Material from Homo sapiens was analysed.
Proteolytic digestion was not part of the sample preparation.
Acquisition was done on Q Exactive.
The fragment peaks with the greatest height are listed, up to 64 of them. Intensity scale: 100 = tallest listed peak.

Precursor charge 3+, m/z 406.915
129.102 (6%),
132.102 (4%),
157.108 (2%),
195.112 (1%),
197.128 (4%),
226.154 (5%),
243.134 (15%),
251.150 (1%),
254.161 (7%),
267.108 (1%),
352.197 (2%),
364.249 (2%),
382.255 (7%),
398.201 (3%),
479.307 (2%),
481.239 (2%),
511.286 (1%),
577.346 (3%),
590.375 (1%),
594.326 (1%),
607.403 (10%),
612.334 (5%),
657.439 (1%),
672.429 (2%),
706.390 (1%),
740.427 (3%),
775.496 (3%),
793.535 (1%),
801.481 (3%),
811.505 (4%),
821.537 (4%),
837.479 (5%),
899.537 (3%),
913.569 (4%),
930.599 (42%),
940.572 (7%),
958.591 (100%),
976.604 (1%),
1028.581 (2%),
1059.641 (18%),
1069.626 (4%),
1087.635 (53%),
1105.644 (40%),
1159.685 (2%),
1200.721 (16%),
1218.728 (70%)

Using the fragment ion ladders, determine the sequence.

The 3+ precursor ion, m/z 406.915, has neutral mass 1217.723 Da.

y series from the C-terminal end, starting value H2O + H+ (19.018):
y1 132.102: +113.084 = L/I
y3 398.201: +266.099 = a gap that fits E + H (order open)
y4 511.286: +113.085 = L/I
y5 612.334: +101.048 = T
y6 740.427: +128.093 = K
y7 837.479: +97.052 = P
Going from the last y ion to the whole peptide (MH+): 381.25 = an unresolved gap

The b ions, taken from the N-terminus, build up from a proton (1.007):
b2 254.161: +253.154 = a gap that fits P + R (order open)
b3 382.255: +128.094 = K
b4 479.307: +97.052 = P
b5 607.403: +128.096 = K
b7 821.537: +214.134 = a gap that fits L/I + T (order open)
b8 958.591: +137.054 = H
b9 1087.635: +129.044 = E
What is left from the last b ion to MH+ less water: 113.08 = L/I

What the steps support is [253.154]KPKTLHEL; they leave the rest open. Each L may be isoleucine.

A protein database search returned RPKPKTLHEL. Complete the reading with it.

The gap of 253.154 is RP, calculated 253.154.
Calculated mass 1217.724 Da; observed 1217.723 Da.

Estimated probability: 99%
What each peak is: 132.102 -> y1; 398.201 -> y3; 511.286 -> y4; 612.334 -> y5; 740.427 -> y6; 837.479 -> y7; 254.161 -> b2; 382.255 -> b3; 479.307 -> b4; 607.403 -> b5; 821.537 -> b7; 958.591 -> b8; 1087.635 -> b9; 243.134 -> y2-H2O; 594.326 -> y5-H2O; 364.249 -> b3-H2O; 590.375 -> b5-NH3; 1069.626 -> b9-H2O; 793.535 -> a7; 930.599 -> a8; 1059.641 -> a9; 1218.728 -> p; 226.154 -> int PK; 251.150 -> int LH; 267.108 -> int HE; 352.197 -> int TLH; 481.239 -> int TLHE; 577.346 -> int PKTLH; 706.390 -> int PKTLHE